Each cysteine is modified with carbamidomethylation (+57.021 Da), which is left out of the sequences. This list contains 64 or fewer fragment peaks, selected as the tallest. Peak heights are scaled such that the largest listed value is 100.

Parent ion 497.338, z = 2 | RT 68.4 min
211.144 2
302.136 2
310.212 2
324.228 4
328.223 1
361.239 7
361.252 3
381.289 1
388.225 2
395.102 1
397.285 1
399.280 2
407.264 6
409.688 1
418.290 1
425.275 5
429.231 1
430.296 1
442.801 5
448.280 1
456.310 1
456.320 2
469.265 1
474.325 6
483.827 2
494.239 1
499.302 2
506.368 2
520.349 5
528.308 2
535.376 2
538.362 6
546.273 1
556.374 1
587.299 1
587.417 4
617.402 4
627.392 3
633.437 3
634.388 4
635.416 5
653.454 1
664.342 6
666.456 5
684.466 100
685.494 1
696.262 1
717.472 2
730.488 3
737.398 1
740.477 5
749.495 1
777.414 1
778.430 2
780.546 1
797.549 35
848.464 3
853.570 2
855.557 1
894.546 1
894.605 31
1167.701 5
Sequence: VPLPLLTIK
Conf.: 50%
Lower-ranked matches: VPLPIITIK, 50%
What each peak is (top candidate): 361.239 y3 | 474.325 y4 | 587.417 y5 | 684.466 y6 | 797.549 y7 | 399.280 y7^2 | 894.605 y8 | 310.212 b3 | 407.264 b4 | 520.349 b5 | 633.437 b6 | 456.320 y4-H2O | 666.456 y6-H2O | 211.144 PL internal | 324.228 LPL internal | 328.223 LLT internal | 425.275 PLLT internal | 538.362 PLLTI internal | 635.416 PLPLLT internal

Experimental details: Taxon: Adineta vaga. Experimental condition: material: whole animal soluble protein extract. The proteins underwent trypsin digestion. The measurements were made on timsTOF Pro.